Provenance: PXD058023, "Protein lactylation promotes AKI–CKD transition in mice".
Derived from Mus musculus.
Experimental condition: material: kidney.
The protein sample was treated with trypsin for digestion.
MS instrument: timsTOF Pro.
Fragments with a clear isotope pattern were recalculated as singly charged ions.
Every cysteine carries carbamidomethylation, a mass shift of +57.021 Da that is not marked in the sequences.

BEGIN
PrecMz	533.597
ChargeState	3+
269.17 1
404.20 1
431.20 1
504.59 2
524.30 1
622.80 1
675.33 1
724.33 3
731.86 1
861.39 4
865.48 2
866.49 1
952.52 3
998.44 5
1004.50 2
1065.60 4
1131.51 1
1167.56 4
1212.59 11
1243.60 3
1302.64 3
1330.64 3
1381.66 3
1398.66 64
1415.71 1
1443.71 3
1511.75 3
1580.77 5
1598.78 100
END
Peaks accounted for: 269.17 y2+, 724.33 y5+, 861.39 y6+, 431.20 y6++, 998.44 y7+, 1212.59 y8+, 1398.66 y9+, 1511.75 y10+, 504.59 y10+++, 1004.50 b7+, 1167.56 b8+, 1330.64 b9+, 1443.71 b10+, 1302.64 a9+, 1415.71 a10+, 1598.78 p+
Call: SLWK[hydroxyisobutyryl]HHEYYLH (confidence 90%)
Mods: hydroxyisobutyrylation on K4
Chemical formula: C77H103N19O19
Theoretical neutral mass: 1597.7678 Da
Explained intensity: 88%
Bond coverage: 10 of 10
Organism: Mus musculus
Observed mass: 1597.769 Da